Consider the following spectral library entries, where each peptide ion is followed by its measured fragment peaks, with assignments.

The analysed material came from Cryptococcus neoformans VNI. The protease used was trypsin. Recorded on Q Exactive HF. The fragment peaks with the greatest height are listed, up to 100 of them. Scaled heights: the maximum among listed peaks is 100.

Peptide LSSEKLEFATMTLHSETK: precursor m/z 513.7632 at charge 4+
56.050/2.0
60.045/1.6 <S immonium>
70.066/1.9
72.081/9.3
74.061/6.1 <y1^2+>
84.045/2.2 <E-H2O immonium>
84.081/7.8 <K-NH3 immonium>
86.097/100.0 <L/I immonium>
102.055/2.5 <E immonium>
104.053/6.8 <M immonium>
110.071/3.2 <H immonium>
120.081/9.7 <F immonium>
125.107/1.8
129.102/17.9 <y1-H2O>
130.086/2.2 <y1-NH3>
136.076/3.8
143.118/1.2
147.113/4.5 <y1>
155.118/2.6
157.133/1.7
159.092/1.5
173.128/16.2 <a2>
175.071/1.2 <int SS>
183.113/1.4 <b2-H2O>
185.128/1.1
185.165/10.0
187.144/1.2 <int TL-CO>
189.087/1.7 <int SE-CO>
201.123/12.5 <b2>
205.100/1.3
213.159/8.2
215.139/1.3 <int TL>
217.082/1.3 <int SE>
229.118/1.3
230.150/1.1 <y2-H2O>
232.141/1.4
234.145/1.0
240.134/1.3
243.134/1.0 <int LE>
246.181/1.6
248.160/9.7 <y2>
284.196/2.9
301.150/1.2 <y5^2+>
331.209/1.6
372.216/2.2
407.738/1.9
408.216/1.3 <y7^2+>
432.257/1.7
458.262/1.0 <int SEKL>
464.234/3.5 <y4>
473.737/1.5 <y8^2+>
524.260/2.6 <y9^2+>
559.779/1.3 <y10^2+>
601.293/4.6 <y5>
617.976/4.7 <y16^3+>
633.312/1.4 <y11^2+>
640.985/1.4
646.986/4.6 <y17^3+>
674.337/1.0
714.378/2.1 <y6>
743.429/2.7
754.378/1.0 <y13^2+>
814.465/2.1
815.427/1.3 <y7>
Estimated probability: 99%

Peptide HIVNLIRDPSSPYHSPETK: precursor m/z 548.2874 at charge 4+
56.050/6.3
60.045/6.6 <S immonium>
70.066/61.6 <P immonium>
72.081/45.7 <V immonium>
74.061/8.0 <y1^2+>
84.045/2.7 <E-H2O immonium>
84.081/18.3 <K-NH3 immonium>
86.097/65.6 <L/I immonium>
87.056/2.9 <N immonium>
102.055/3.7 <E immonium>
104.053/42.7
110.072/92.0 <H immonium>
120.081/8.6
129.102/31.5 <y1-H2O>
130.086/12.7 <y1-NH3>
136.076/9.5 <Y immonium>
138.066/4.8
143.118/19.2
147.113/32.0 <y1>
159.113/4.3
171.113/30.9
173.129/2.5
175.119/3.4
185.165/16.1 <int IV-CO>
187.108/7.6
212.102/4.6
213.159/8.8 <int IV>
215.103/2.6
215.139/3.0
217.137/100.0
219.149/8.2
223.155/40.3 <a2>
227.102/5.3 <int PE>
230.150/7.3 <y2-H2O>
233.128/3.1
233.165/5.0
234.144/2.8
239.175/4.2
243.134/3.0
245.132/43.5
247.144/6.8
248.160/75.2 <y2>
251.150/40.3 <b2>
284.197/12.0
285.135/5.2
314.134/3.2 <int SPE>
317.218/3.3
328.150/3.5 <int PET>
331.655/3.3
340.672/3.9 <y6-H2O^2+>
349.676/18.8 <y6^2+>
350.217/2.9 <b3>
354.166/3.2
355.269/3.0
367.173/3.1
374.174/3.1
381.170/2.6
383.264/3.8
389.685/2.6
451.194/3.6 <int HSPE>
455.260/3.3
474.255/13.2 <y4>
479.736/7.8 <y8^2+>
481.283/11.3 <b8^2+>
483.744/4.2
496.229/4.6
497.283/18.0
504.748/3.8
525.260/4.8
539.783/3.5
543.263/2.6
543.787/8.9 <precursor-H2O^4+>
543.954/7.1 <b14^3+>
544.032/11.0 <precursor-NH3^4+>
544.288/11.1 <precursor-NH3^4+ isotope>
561.287/25.4 <y5>
564.321/2.8 <b10-H2O^2+>
572.966/5.4 <b15^3+>
574.783/2.6
577.346/3.7 <b5>
578.280/20.7
606.307/3.2
607.834/10.3 <b11-H2O^2+>
609.323/5.7
615.292/9.4 <y11^2+>
616.841/16.9 <b11^2+>
627.813/6.1
647.333/8.3 <y17^3+>
648.331/15.8 <b17^3+>
659.277/2.9
682.346/3.4
684.354/5.6
698.343/8.2 <y6>
711.416/2.9
714.259/2.8
719.391/3.9
724.354/10.5
746.899/6.0 <b13^2+>
835.391/2.5
853.392/19.9
Estimated probability: 99%

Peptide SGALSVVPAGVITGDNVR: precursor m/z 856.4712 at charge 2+
55.025/6.2
56.050/15.0
56.808/6.4
61.304/5.7
61.466/6.1
64.159/5.5
65.333/6.5
68.190/5.8
69.777/6.4
70.066/14.3 <P immonium>
72.081/26.1 <V immonium>
72.190/5.9
84.045/12.2
86.097/64.4 <L/I immonium>
88.040/25.0 <D immonium>
101.071/9.0
102.055/21.4
102.194/6.5
120.306/6.6
132.101/6.8
136.076/26.2
140.582/6.6
152.883/6.1
154.267/8.0
159.091/11.0
161.092/21.0
175.119/12.5 <y1>
213.379/8.7
213.388/10.9
213.396/15.3
213.404/15.6
213.413/15.7
213.422/13.8
213.858/7.9
213.874/41.1
213.895/64.5
213.906/46.8
213.917/38.5
213.928/17.6
216.098/35.9 <b3>
250.118/80.7
251.850/8.1
272.171/9.2
278.113/36.8
301.187/19.8 <a4>
304.035/11.7
329.181/25.4 <b4>
367.159/7.2
377.181/24.9
383.228/11.8 <int SVVP>
384.187/86.5
398.202/13.2 <b5-H2O>
416.212/32.8 <b5>
428.249/14.9
432.256/10.6
479.258/12.6
483.254/46.9
497.271/100.0 <b6-H2O>
501.264/17.1 <y10^2+>
515.283/53.0 <b6>
526.875/6.8
552.678/6.9
560.279/9.0 <y5>
586.356/19.0 <a7>
596.338/54.4 <b7-H2O>
614.348/46.4 <b7>
661.323/10.9 <y6>
802.381/6.9
838.353/8.5
1021.624/6.6
1098.584/8.6 <y11>
1316.929/8.3
1477.213/7.3
1620.448/8.7
Estimated probability: 99%